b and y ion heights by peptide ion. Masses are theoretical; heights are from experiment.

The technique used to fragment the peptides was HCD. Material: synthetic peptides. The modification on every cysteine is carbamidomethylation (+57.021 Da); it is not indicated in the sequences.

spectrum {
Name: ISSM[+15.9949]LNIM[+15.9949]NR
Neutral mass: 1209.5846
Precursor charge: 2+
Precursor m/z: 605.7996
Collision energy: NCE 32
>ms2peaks
1097.508 30 (y9); 1010.476 24 (y8)
923.444 14 (y7); 776.408 89 (y6)
775.402 1 (b7); 663.324 100 (y5)
662.318 5 (b6); 549.281 41 (y4)
548.275 3 (b5); 505.742 8 (y8 2+)
462.225 15 (y7 2+); 436.197 49 (y3)
435.191 15 (b4); 388.708 3 (y6 2+)
332.166 1 (y5 2+); 289.162 18 (y2)
288.155 5 (b3); 201.123 27 (b2)
175.119 10 (y1)
}

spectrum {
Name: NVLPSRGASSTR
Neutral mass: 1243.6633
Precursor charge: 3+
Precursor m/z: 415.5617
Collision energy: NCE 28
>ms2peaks
578.289 2 (y6); 565.817 5 (y11 2+)
521.268 1 (y5); 516.283 100 (y10 2+)
485.259 1 (b10 2+); 459.741 86 (y9 2+)
450.231 1 (y4); 411.215 2 (y8 2+)
363.199 1 (y3); 327.203 3 (b3)
214.119 13 (b2); 175.119 2 (y1)
}

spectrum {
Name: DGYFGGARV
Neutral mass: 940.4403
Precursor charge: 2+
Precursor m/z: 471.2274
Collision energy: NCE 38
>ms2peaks
826.421 5 (y8); 769.399 6 (y7)
606.336 81 (y6); 459.267 100 (y5)
402.246 13 (y4); 345.224 2 (y3)
336.119 5 (b3); 274.187 3 (y2)
173.056 10 (b2); 118.086 6 (y1)
}

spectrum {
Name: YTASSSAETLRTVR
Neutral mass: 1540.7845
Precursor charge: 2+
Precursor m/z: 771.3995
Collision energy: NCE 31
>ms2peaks
1367.680 38 (b13); 1277.681 10 (y12)
1268.612 7 (b12); 1206.644 10 (y11)
1167.564 11 (b11); 1032.580 13 (y9)
945.548 6 (y8); 874.510 6 (y7)
797.331 5 (b8); 745.468 21 (y6)
689.868 29 (y13 2+); 639.344 30 (y12 2+)
634.810 5 (b12 2+); 603.826 14 (y11 2+)
560.309 12 (y10 2+); 516.793 5 (y9 2+)
473.277 10 (y8 2+); 423.187 8 (b4)
375.235 20 (y3); 336.155 8 (b3)
274.187 9 (y2); 265.118 32 (b2)
175.119 100 (y1)
}

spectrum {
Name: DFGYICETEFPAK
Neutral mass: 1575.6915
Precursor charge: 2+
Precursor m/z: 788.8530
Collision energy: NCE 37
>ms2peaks
1314.604 2 (y11); 1257.582 1 (y10)
1094.519 10 (y9); 981.435 21 (y8)
821.404 7 (y7); 692.361 11 (y6)
596.271 1 (b5); 591.314 5 (y5)
491.221 1 (y8 2+); 483.187 7 (b4)
462.271 35 (y4); 320.124 81 (b3)
315.203 100 (y3); 263.103 69 (b2)
218.150 14 (y2); 147.113 16 (y1)
}

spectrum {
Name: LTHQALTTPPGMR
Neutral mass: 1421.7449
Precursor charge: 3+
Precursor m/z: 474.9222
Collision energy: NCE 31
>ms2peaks
765.425 7 (b7); 759.382 12 (y7)
664.378 16 (b6); 658.334 16 (y6)
559.304 1 (b11 2+); 557.286 100 (y5)
551.294 31 (b5); 480.257 10 (b4)
460.234 99 (y4); 383.216 2 (b7 2+)
363.181 7 (y3); 352.198 5 (b3)
329.671 1 (y6 2+); 279.147 63 (y5 2+)
276.150 4 (b5 2+); 230.620 9 (y4 2+)
215.139 5 (b2); 175.119 15 (y1)
}

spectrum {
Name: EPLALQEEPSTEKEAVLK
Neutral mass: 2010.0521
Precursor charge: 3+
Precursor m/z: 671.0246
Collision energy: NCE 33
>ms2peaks
1359.700 17 (y12); 1230.658 15 (y11)
1101.615 100 (y10); 1004.562 15 (y9)
917.530 15 (y8); 836.444 14 (y15 2+)
816.483 11 (y7); 800.925 27 (y14 2+)
744.383 28 (y13 2+); 726.864 12 (b13 2+)
687.440 16 (y6); 680.354 23 (y12 2+)
652.366 4 (b6); 615.832 8 (y11 2+)
559.345 14 (y5); 551.311 82 (y10 2+)
502.785 6 (y9 2+); 430.302 17 (y4)
411.224 7 (b4); 359.265 5 (y3)
340.187 4 (b3); 260.197 41 (y2)
227.103 7 (b2); 147.113 41 (y1)
}

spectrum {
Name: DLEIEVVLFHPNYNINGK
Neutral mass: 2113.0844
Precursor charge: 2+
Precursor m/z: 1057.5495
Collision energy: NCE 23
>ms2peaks
1415.743 13 (y12); 1316.675 45 (y11)
1203.591 50 (y10); 1195.636 54 (b10)
1058.577 57 (b9); 1000.036 15 (y17 2+)
943.494 11 (y16 2+); 919.463 100 (y8)
911.508 50 (b8); 822.431 11 (y14 2+)
798.424 57 (b7); 699.356 50 (b6)
600.288 30 (b5); 358.161 16 (b3)
318.177 14 (y3); 204.134 8 (y2)
}

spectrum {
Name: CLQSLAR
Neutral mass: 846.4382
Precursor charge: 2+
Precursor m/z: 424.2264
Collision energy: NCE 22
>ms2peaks
687.415 8 (y6); 673.334 1 (b6)
574.331 100 (y5); 489.213 2 (b4)
446.272 41 (y4); 402.181 10 (b3)
359.240 6 (y3); 344.211 1 (y6 2+)
287.669 3 (y5 2+); 274.122 30 (b2)
246.156 9 (y2); 175.119 5 (y1)
}

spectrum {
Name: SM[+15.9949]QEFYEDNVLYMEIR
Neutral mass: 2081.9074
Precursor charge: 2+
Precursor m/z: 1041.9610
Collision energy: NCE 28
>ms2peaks
1720.789 11 (y13); 1591.746 41 (y12)
1444.678 78 (y11); 1281.614 90 (y10)
1259.489 13 (b10); 1152.572 58 (y9)
1037.545 32 (y8); 931.350 4 (b7)
924.927 5 (y14 2+); 923.502 19 (y7)
824.433 73 (y6); 802.308 17 (b6)
711.349 100 (y5); 639.244 24 (b5)
548.286 64 (y4); 492.176 56 (b4)
417.246 47 (y3); 363.133 39 (b3)
288.203 45 (y2); 235.075 39 (b2)
175.119 29 (y1)
}